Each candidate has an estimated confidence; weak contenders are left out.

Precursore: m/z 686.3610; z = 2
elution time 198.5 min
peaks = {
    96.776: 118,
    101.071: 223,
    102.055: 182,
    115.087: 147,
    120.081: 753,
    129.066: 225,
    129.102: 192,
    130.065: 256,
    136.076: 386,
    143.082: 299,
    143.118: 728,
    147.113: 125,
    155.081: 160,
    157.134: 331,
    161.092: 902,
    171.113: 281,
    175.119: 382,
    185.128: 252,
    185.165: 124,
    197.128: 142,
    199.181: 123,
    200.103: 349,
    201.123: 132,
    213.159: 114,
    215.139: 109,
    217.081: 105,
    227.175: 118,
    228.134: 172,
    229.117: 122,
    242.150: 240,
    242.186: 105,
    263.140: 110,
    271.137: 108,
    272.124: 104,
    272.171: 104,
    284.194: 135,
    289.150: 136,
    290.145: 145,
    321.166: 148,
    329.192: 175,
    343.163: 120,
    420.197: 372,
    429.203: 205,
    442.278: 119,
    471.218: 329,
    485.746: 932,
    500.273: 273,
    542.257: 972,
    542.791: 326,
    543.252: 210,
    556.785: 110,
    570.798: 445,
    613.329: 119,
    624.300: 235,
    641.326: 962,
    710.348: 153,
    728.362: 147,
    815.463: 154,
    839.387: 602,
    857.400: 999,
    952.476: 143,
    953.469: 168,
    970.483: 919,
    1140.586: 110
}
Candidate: (cam)-LGDQAVSELLGAAA
Estimated confidence: weak
Other contenders: LGD(cam)QAVSELLGAAA (very weak)
Observed mass: 1370.707 Da
Ions assigned, assuming the first:
Imm-Q 101.071
Imm-E 102.055
internal GA 129.066
y2-H2O 143.082
a1 143.118
y2 161.092
b1 171.113
internal LL-CO 199.181
internal QA 200.103
internal SE 217.081
internal LL 227.175
b2 228.134
internal LGA 242.150
y4 289.150
b3 343.163
b4 471.218
b5 542.257
a6 613.329
b6-NH3 624.300
b6 641.326
b7-H2O 710.348
b7 728.362
b8-H2O 839.387
b8 857.400
b9-H2O 952.476
b9 970.483
b11 1140.586

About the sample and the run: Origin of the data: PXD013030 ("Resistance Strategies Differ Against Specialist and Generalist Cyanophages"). Recorded for this sample: organism: Synechococcus; treatment: cyanophage infection. Protease: trypsin. Mass spectrometer Q Exactive, fragmentation HCD.